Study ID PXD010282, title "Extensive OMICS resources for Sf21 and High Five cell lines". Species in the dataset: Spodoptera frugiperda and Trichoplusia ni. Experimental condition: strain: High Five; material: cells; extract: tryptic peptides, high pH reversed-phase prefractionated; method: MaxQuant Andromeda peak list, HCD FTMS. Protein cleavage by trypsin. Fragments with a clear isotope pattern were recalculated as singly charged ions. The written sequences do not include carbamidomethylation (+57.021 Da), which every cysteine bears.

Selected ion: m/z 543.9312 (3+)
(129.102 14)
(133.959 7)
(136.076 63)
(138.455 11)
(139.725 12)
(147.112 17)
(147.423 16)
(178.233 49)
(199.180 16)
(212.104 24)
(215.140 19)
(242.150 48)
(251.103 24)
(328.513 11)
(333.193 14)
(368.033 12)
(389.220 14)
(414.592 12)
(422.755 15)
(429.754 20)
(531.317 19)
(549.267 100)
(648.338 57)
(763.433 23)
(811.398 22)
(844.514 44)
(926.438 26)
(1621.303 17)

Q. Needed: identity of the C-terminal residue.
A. K = lysine.

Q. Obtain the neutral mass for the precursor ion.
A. The m/z less the proton mass (1.00728), all multiplied by 3, is 1628.772 Da.

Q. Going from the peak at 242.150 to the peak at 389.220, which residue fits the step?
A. Spacing 147.070 -> phenylalanine (F), residue mass 147.068.

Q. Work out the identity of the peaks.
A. 147.112: y1 +K | 333.193: y2 +W | 549.267: y4 +DT | 648.338: y5 +V | 811.398: y6 +Y | 926.438: y7 +D | 242.150: b2 +IQ | 389.220: b3 +F | 129.102: y1-H2O | 136.076: imm(Y)

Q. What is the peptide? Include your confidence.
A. IQFSEVDYVDTWK
Confidence in the match: confident

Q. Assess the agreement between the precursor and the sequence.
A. We calculate m/z 543.9314, so the error is -0.3 ppm.

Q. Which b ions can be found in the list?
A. b2 and b3.

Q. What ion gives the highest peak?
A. The peak at m/z 549.267 is y4: the last 4 residues (DTWK), charge 1+.